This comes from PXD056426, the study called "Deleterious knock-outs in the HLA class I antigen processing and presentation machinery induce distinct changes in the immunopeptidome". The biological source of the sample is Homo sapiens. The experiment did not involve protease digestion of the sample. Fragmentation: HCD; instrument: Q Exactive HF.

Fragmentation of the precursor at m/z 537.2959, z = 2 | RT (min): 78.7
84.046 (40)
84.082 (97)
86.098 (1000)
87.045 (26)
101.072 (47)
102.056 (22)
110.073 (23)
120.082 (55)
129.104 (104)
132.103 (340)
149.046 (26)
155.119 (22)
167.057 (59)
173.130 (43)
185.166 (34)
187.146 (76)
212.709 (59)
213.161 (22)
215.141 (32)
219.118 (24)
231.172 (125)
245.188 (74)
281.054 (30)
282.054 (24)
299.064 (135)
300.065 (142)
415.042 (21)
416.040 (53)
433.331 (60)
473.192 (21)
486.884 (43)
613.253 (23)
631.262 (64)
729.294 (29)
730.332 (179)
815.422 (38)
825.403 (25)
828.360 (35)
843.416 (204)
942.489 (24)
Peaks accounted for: 132.10 y1 +L | 231.17 y2 +V | 631.26 b5 | 730.33 b6 +V | 843.42 b7 +L | 942.49 b8 +V | 213.16 y2-H2O | 613.25 b5-H2O | 825.40 b7-H2O | 815.42 a7 | 473.19 int EEDV | 84.05 imm(E-H2O) | 84.08 imm(K-NH3) | 86.10 imm(L/I) | 102.06 imm(E)
Suggested sequence: KEEEDVLVL
Chance of being right: 99%
PTMs: none; Molecular formula: C47H80N10O18; Theoretical neutral mass: 1072.5652 Da; Mass error: +11.2 ppm; Matched intensity: 64%; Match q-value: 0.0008; From protein: Neurogenin-2 (NEUROG2, Q9H2A3); Taxon: Homo sapiens; Residues the ladder does not order: K1-D5